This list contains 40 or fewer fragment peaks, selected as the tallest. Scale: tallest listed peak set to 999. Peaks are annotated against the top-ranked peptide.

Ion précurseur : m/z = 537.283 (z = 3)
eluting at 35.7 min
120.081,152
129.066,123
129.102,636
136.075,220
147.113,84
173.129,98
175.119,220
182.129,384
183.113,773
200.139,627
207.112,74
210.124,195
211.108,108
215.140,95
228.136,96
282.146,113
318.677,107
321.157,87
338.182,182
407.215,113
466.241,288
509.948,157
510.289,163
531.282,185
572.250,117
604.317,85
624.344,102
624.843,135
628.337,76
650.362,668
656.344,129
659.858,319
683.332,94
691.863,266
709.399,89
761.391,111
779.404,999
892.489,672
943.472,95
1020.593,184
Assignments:
ion	m/z
internal-AG	129.066
Y immonium	136.075
y1	175.119
a2	200.139
b2-18	210.124
b2-17	211.108
b2	228.136
b3-17	282.146
y2-17	321.157
y2	338.182
b8-18(2+)	407.215
y3	466.241
p-18(3+)	531.282
b6-18	572.250
y11-64(2+)	624.344
y11-64(2+) 13C	624.843
y5	650.362
y11(2+)	656.344
y12-64(2+)	659.858
y12(2+)	691.863
y6-18	761.391
y6	779.404
y7	892.489
y8	1020.593
Putative peptide: QVAGSM[+15.9949]KLELAQYR [confident, 99%]
Share of listed intensity explained: 66%
Stretches of unproven order: Q1-V2, G4-M6, L10-A11

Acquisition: Proteins were cut into peptides with trypsin. Data acquired on Q Exactive HF.